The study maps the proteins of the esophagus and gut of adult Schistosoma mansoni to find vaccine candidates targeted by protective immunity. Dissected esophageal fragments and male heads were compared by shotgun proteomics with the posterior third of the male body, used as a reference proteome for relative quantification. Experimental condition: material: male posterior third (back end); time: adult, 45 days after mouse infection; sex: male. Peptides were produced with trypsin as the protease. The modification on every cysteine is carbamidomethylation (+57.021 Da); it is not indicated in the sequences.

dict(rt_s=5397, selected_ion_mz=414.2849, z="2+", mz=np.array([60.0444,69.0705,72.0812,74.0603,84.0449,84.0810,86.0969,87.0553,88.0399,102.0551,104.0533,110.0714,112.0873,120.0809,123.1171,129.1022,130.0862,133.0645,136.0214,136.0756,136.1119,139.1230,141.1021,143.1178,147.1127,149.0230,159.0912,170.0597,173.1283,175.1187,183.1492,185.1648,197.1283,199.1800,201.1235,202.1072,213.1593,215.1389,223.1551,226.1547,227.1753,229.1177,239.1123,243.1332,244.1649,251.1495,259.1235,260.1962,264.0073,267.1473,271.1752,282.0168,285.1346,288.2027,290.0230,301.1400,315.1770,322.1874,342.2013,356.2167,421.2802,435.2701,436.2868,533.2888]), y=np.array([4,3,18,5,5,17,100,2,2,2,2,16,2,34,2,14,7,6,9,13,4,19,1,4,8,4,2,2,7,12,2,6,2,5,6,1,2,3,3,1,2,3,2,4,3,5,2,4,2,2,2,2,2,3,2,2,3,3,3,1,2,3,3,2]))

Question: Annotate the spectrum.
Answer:
147.1127	y1
260.1962	y2
213.1593	b2
342.2013	b3
129.1022	y1-18
130.0862	y1-17
185.1648	a2
356.2167	ELL internal
72.0812	imm. V
84.0449	imm. E-18
84.0810	imm. K-17
86.0969	imm. L/I
102.0551	imm. E

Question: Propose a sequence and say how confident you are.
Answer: IVELLLK, 0.85

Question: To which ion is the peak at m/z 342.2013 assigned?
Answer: What appears at m/z 342.2013 is b3, namely the first 3 residues (IVE), charge 1+.

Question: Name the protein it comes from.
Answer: Putative ankyrin 2,3/unc44 (A0A3Q0KP19), residues 399 to 405; number of other genes with the same peptide: 3.

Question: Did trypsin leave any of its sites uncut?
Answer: No site was missed.